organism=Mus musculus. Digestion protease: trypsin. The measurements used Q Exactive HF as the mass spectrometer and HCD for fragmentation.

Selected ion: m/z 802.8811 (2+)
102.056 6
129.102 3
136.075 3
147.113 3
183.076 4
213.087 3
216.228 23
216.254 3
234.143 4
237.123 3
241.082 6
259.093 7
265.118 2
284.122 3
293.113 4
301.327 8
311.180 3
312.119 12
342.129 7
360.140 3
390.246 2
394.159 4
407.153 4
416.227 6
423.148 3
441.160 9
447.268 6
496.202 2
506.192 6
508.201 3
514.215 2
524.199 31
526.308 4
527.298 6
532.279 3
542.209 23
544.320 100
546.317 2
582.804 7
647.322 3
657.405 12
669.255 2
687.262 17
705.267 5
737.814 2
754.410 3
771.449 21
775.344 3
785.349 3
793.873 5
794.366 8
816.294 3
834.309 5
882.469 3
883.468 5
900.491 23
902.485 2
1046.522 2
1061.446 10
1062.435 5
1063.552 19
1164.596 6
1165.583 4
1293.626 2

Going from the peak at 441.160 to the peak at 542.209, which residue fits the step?
Spacing 101.049 -> threonine (T), residue mass 101.048.

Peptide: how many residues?
A total of 14 residues.

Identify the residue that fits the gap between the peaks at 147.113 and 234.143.
A residue mass of 87.032, that of serine (S), matches the observed gap of 87.030.

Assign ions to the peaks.
y(1)+ +K 147.113
y(2)+ +S 234.143
y(3)+ +R 390.246
y(4)+ +G 447.268
y(5)+ +P 544.320
y(6)+ +I 657.405
y(7)+ +N 771.449
y(8)+ +E 900.491
y(9)+ +Y 1063.552
y(9)++ 532.279
y(10)+ +T 1164.596
y(10)++ 582.804
y(11)+ +E 1293.626
y(11)++ 647.322
b(2)+ +[Gln->pyro-Glu]-QA 183.076
b(3)+ +E 312.119
b(4)+ +E 441.160
b(5)+ +T 542.209
b(6)+ +Y 705.267
b(7)+ +E 834.309
b(9)+ +NI 1061.446
y(1)-H2O+ 129.102
y(5)-H2O+ 526.308
y(5)-NH3+ 527.298
y(7)-NH3+ 754.410
y(8)-H2O+ 882.469
y(8)-NH3+ 883.468
y(9)-NH3+ 1046.522
b(4)-H2O+ 423.148
b(5)-H2O+ 524.199
b(6)-H2O+ 687.262
b(7)-H2O+ 816.294
a(3)+ 284.122
a(5)+ 514.215
parent-H2O++ 793.873
parent-NH3++ 794.366
int. TY-CO 237.123
int. EE-H2O 241.082
int. EE 259.093
int. TY 265.118
int. YE 293.113
int. PGR 311.180
int. EET-H2O 342.129
int. EET 360.140
int. ETY 394.159
int. YEN 407.153
int. TYEN 508.201
immonium E 102.056
immonium Y 136.075

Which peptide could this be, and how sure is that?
{"[Gln->pyro-Glu]-QAEETYENIPGRSK": "99%"}